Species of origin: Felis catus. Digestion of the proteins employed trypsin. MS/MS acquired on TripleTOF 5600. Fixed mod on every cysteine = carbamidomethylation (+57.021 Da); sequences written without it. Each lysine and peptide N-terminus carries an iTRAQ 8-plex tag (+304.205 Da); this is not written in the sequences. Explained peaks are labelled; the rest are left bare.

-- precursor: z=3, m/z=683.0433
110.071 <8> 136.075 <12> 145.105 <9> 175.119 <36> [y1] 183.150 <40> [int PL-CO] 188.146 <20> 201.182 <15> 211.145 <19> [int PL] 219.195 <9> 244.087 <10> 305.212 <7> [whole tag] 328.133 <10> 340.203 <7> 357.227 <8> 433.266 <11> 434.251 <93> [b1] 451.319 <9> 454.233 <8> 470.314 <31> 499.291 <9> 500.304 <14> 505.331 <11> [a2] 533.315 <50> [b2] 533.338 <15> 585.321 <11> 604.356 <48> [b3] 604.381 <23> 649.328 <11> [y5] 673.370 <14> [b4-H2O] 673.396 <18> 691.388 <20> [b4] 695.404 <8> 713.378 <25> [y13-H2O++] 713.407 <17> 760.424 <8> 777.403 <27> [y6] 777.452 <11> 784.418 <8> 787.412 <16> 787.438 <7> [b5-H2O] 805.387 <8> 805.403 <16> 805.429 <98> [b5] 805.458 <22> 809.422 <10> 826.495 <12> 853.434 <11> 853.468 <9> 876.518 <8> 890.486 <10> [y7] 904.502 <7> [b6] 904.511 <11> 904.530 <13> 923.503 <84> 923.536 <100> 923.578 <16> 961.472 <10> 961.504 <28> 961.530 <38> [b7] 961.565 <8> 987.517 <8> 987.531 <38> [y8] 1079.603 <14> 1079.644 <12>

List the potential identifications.
EVASNVGVPLQDLM[Oxidation]VR
Estimated confidence: 99%